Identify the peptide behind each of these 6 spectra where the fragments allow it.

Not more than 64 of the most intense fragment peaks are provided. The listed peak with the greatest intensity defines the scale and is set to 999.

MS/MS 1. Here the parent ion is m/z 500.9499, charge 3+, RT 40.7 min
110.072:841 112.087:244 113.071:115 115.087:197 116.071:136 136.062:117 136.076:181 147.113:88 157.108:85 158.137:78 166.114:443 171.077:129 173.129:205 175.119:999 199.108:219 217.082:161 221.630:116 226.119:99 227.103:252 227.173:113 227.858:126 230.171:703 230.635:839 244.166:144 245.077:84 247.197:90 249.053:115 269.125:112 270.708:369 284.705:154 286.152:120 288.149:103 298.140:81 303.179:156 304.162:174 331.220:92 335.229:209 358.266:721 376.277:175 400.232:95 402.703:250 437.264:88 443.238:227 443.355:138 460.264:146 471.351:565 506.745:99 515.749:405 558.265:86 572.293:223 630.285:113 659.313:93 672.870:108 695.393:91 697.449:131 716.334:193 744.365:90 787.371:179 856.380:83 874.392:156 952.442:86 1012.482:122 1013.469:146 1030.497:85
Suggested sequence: [TMT6plex]-KLPEAGTDERR (85%); or K[TMT6plex]LPEAGTDERR (10%)
Too few site-determining ions to place the modification firmly.
PTMs: a TMT 6/10/11-plex tag on the N-terminus
Bonds covered: 8 of 10
Fragment assignments, taking the likeliest candidate:
immonium R-NH3	112.087
y1-H2O	157.108
y2(2+)	166.114
y1	175.119
internal-PE-CO	199.108
internal-TD	217.082
y3-H2O(2+)	221.630
internal-PE	227.103
b2-H2O(2+)	227.173
whole tag	230.171
y3(2+)	230.635
internal-DE	245.077
b3(2+)	284.705
internal-ER	286.152
y4(2+)	288.149
internal-PEA	298.140
y2	331.220
b1	358.266
y7(2+)	402.703
y3-NH3	443.238
a2	443.355
y3	460.264
b2	471.351
y9-H2O(2+)	506.745
y9(2+)	515.749
y4-NH3	558.265
y10(2+)	572.293
y5-NH3	659.313
b4	697.449
y6-NH3	716.334
y7-NH3	787.371
y9-H2O	1012.482
y9-NH3	1013.469
y9	1030.497

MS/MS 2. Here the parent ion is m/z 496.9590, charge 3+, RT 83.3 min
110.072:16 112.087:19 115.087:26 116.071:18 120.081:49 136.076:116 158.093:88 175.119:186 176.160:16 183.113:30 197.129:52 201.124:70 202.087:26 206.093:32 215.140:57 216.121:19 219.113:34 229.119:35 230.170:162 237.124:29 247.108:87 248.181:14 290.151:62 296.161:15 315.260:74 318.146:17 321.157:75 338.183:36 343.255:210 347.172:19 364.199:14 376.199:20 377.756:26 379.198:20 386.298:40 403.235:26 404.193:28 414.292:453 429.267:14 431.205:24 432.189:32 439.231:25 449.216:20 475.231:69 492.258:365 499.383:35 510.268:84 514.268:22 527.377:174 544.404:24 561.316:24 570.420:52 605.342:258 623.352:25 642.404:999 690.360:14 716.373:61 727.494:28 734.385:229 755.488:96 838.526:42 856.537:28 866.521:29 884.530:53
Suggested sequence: none found

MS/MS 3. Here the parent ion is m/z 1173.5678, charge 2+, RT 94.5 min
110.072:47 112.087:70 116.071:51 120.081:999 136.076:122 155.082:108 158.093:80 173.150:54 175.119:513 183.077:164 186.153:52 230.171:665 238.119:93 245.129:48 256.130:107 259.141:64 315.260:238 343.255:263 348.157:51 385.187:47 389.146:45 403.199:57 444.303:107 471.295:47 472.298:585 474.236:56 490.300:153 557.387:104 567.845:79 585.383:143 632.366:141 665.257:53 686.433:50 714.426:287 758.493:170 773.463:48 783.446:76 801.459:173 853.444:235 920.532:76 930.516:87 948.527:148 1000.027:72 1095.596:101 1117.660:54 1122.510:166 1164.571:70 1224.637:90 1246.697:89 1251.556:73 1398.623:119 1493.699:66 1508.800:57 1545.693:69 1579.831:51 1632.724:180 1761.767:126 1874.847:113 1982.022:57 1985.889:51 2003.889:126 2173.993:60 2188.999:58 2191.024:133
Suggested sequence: [TMT6plex]-IEIESFFEGD[Dehydrated]DFSETLTR (45%); or [TMT6plex]-IEIESFFEGDD[Dehydrated]FSETLTR (45%)
Too few site-determining ions to place the modification firmly.
Fragment assignments, taking the likeliest candidate:
immonium R-NH3	112.087
immonium F	120.081
y1-NH3	158.093
y1	175.119
whole tag	230.171
y2-NH3	259.141
a1	315.260
b1	343.255
a2	444.303
b2	472.298
y4	490.300
a3	557.387
b3	585.383
a4	686.433
b4	714.426
a5	773.463
b5-H2O	783.446
b5	801.459
y7	853.444
a6	920.532
b6-H2O	930.516
b6	948.527
b7	1095.596
y10	1122.510
parent-H2O(2+)	1164.571
b8	1224.637
y11	1251.556
y12	1398.623
b11	1493.699
y13	1545.693
y14	1632.724
y15	1761.767
y16	1874.847
y17-H2O	1985.889
y17	2003.889

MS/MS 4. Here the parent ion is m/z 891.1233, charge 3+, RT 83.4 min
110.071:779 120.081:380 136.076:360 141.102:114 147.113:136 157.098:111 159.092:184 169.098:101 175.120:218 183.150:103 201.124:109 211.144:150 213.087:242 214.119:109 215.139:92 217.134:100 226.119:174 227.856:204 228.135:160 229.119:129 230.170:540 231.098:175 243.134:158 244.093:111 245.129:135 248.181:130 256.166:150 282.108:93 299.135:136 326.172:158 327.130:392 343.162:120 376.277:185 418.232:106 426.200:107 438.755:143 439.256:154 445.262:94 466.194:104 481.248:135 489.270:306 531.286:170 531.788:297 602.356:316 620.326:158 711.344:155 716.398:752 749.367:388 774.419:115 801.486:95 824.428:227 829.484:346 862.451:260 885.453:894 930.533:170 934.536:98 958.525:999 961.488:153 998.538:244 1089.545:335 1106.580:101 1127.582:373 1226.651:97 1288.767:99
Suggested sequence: [TMT6plex]-SQTDLE[Dehydrated]LEVENLGAHLNAYTSR (30%); or [TMT6plex]-SQTD[Dehydrated]LELEVENLGAHLNAYTSR (10%)
Too few site-determining ions to place the modification firmly.
Fragment assignments, taking the likeliest candidate:
immonium H	110.071
immonium Y	136.076
y1	175.120
whole tag	230.170
internal-VEN	343.162
b2	445.262
y8(2+)	481.248
y6	711.344
b5	774.419
y7	824.428
b6	885.453
y8	961.488
b7	998.538
y10	1089.545
b8	1127.582
b9	1226.651

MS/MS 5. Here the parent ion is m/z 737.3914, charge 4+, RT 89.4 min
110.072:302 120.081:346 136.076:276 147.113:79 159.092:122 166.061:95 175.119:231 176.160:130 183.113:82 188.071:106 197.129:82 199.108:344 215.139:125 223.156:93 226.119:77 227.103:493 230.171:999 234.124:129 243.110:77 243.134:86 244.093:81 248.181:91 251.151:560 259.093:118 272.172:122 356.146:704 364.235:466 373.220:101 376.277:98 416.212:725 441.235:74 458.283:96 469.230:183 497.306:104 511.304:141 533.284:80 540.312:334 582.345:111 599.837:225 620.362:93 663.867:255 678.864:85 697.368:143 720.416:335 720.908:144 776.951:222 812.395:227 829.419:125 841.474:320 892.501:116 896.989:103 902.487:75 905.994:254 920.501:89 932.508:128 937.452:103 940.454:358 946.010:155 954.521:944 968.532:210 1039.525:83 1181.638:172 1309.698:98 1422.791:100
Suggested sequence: LHLFADDQVPEEILQNVTNQIRTPR (99%)
PTMs: none
Bonds covered: 16 of 24
Fragment assignments:
immonium H	110.072
immonium F	120.081
y1	175.119
internal-VP	197.129
internal-TP	199.108
internal-EI-CO	215.139
a2	223.156
internal-PE	227.103
internal-QN	243.110
internal-EI	243.134
internal-DQ	244.093
b2	251.151
internal-EE	259.093
y2	272.172
internal-PEE	356.146
b3	364.235
y3	373.220
internal-PEEI	469.230
b4	511.304
b5	582.345
y10(2+)	599.837
y11(2+)	663.867
b6	697.368
y13(2+)	776.951
b7	812.395
y14(2+)	841.474
y15-H2O(2+)	896.989
y15(2+)	905.994
b8	940.454
y16-NH3(2+)	946.010
y16(2+)	954.521
y8-NH3	968.532
b9	1039.525
y10-NH3	1181.638
y11-NH3	1309.698
y12-NH3	1422.791

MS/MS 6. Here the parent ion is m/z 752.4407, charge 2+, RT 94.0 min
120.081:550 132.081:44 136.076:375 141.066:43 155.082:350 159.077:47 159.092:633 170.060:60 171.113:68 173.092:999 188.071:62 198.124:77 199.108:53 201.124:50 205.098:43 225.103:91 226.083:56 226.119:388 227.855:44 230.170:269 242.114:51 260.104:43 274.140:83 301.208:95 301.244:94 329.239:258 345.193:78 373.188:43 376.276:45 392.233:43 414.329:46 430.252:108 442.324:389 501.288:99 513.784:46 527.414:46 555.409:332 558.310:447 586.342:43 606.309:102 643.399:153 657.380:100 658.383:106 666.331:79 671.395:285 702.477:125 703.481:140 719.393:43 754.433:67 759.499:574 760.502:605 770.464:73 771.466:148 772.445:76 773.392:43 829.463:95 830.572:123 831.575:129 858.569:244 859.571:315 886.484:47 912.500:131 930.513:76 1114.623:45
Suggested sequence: [TMT6plex]-VIIFGVPGAFTPG (99%)
PTMs: a TMT 6/10/11-plex tag on the N-terminus
Bonds covered: 8 of 12
Fragment assignments:
immonium F	120.081
y2-H2O	155.082
y2	173.092
internal-PGA	226.119
whole tag	230.170
y3	274.140
a1	301.244
b1	329.239
internal-PGAF	373.188
a2	414.329
b2	442.324
a3	527.414
b3	555.409
b4	702.477
b5	759.499
a6	830.572
a6 isotope	831.575
b6	858.569

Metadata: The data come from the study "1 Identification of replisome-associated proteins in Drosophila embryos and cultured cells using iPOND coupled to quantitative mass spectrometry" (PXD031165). The sample comes from Drosophila melanogaster. Sample details: extract: iPOND streptavidin pull-down of EdU-labelled nascent chromatin; multiplexed conditions: EdU pulse and thymidine chase replicates. The proteins had been digested by trypsin. Ion dissociation was performed by HCD.